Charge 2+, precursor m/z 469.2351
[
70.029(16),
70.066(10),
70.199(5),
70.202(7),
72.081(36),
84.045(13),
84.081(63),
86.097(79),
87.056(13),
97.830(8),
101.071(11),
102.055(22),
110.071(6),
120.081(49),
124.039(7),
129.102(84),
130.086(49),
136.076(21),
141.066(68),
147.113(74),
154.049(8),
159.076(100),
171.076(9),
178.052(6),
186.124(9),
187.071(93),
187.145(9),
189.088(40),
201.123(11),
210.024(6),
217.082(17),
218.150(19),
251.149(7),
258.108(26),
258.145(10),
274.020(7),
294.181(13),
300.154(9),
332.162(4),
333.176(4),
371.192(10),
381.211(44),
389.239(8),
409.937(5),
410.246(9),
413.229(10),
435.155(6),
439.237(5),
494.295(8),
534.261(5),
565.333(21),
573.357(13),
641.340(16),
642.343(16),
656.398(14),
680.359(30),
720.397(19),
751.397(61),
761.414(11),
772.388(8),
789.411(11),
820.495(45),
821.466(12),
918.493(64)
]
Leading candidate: GEADAIYAK
Posterior probability: 99%
Mods: none
Molecular formula: C41H64N10O15
Precursor mass error: +0.4 ppm
Share of listed intensity explained: 56%
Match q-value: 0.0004
From protein: Flotillin (SAMN05444388_10855, A0A1M5R9L7)
Position in protein: 371-379
Organism: Flavobacterium johnsoniae
Observed mass: 936.456 Da
Order taken from the database: G1-E2
Peaks accounted for:
m/z 147.11: y1
m/z 218.15: y2
m/z 381.21: y3
m/z 494.30: y4
m/z 565.33: y5
m/z 680.36: y6
m/z 751.40: y7
m/z 187.07: b2
m/z 258.11: b3
m/z 129.10: y1-H2O
m/z 130.09: y1-NH3
m/z 201.12: y2-NH3
m/z 159.08: a2
m/z 300.15: DAI internal
m/z 371.19: ADAI internal
m/z 84.05: E-H2O immonium
m/z 84.08: K-NH3 immonium
m/z 86.10: L/I immonium
m/z 102.06: E immonium
m/z 136.08: Y immonium

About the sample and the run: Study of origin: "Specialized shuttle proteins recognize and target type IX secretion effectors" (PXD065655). Species of origin: Flavobacterium johnsoniae. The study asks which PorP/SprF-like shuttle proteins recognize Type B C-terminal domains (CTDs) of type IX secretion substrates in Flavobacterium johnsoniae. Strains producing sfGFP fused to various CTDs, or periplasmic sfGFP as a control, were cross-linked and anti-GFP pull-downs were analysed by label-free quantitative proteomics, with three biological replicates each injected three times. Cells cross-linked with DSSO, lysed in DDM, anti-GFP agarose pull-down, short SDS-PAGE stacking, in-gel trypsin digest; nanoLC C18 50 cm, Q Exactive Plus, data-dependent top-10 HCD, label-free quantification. The proteins were cleaved with trypsin. The instrument in this experiment was Q Exactive Plus. Multiply charged fragments may be listed at their singly charged m/z, since the data were charge-deconvoluted.